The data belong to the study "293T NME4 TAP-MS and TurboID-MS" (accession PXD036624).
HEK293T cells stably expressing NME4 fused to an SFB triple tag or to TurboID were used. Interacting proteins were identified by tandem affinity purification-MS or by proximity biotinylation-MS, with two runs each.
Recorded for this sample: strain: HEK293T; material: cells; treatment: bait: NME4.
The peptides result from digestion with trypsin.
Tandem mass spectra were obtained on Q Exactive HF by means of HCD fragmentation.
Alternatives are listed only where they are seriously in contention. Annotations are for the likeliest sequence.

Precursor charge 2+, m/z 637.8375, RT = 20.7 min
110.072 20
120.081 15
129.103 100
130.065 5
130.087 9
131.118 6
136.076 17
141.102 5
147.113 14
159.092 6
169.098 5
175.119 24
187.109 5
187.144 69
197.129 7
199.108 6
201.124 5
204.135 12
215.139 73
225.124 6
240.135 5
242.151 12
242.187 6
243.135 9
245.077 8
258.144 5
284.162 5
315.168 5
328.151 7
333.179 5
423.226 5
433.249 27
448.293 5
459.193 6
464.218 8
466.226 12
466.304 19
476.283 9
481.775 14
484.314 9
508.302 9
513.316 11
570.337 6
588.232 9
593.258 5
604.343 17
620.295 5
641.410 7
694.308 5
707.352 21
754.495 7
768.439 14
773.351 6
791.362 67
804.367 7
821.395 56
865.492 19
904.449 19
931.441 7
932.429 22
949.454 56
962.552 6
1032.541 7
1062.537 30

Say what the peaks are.
y1 147.113, y2 204.135, y3 333.179, y4 464.218, y5 593.258, y6 694.308, y7 791.362, y8 904.449, y9 1032.541, b2 243.135, b4 484.314, y1-H2O 129.103, y1-NH3 130.087, y2-NH3 187.109, y3-H2O 315.168, y7-H2O 773.351, b2-H2O 225.124, b4-H2O 466.304, a2 215.139, internal-PTE 328.151, internal-PTEM 459.193, internal-PTEME 588.232

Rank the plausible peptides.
{"EIKLPTEMEGK": "secure"}